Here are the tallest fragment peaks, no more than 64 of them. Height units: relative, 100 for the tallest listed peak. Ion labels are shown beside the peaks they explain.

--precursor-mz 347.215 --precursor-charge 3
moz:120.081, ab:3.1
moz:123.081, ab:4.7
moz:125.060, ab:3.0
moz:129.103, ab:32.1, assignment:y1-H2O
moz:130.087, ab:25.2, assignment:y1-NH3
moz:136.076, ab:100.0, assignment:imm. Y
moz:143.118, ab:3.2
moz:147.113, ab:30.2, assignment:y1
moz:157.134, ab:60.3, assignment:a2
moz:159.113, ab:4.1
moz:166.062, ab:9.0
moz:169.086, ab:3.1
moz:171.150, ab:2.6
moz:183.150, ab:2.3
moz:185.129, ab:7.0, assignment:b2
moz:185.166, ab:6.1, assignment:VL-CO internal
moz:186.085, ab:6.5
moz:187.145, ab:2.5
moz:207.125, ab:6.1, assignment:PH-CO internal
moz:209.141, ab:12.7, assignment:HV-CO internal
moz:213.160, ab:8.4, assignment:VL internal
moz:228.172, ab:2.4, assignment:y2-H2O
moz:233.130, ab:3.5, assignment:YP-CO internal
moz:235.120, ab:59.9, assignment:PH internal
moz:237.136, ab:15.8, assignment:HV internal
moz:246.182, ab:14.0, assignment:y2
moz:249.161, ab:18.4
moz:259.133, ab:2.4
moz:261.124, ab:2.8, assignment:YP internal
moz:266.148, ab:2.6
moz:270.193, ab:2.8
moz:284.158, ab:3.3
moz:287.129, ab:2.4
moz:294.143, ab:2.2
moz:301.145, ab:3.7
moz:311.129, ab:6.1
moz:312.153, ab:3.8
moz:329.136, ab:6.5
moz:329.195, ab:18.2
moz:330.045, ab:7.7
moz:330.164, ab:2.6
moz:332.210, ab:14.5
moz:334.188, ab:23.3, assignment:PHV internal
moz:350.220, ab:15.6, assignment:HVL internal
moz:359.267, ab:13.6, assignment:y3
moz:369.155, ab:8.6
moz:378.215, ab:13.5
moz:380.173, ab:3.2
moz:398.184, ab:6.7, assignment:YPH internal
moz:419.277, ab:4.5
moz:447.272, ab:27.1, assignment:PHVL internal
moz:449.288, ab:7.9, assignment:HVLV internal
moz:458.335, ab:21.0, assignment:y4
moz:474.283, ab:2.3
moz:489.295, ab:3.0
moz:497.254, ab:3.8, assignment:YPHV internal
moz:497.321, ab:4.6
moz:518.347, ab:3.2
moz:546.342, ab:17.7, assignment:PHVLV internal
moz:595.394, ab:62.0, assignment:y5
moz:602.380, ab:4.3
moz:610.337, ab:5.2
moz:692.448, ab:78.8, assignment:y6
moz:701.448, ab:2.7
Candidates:
1. ALYPHVLVK (very strong)
Molecular formula: C51H82N12O11 | Theoretical neutral mass: 1038.6226 Da | Bond coverage: 7 of 8 | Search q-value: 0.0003 | Neutral mass: 1038.623 Da

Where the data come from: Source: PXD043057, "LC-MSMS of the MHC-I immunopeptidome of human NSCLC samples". In terms of species, the sample is from Homo sapiens. Experimental condition: material: lung tumor tissue; clinical group: non-small cell lung carcinoma; extract: MHC class I immunoprecipitation (W6/32), eluted peptides. The peptides were not produced by a protease digestion step. The instrument was orbitrap.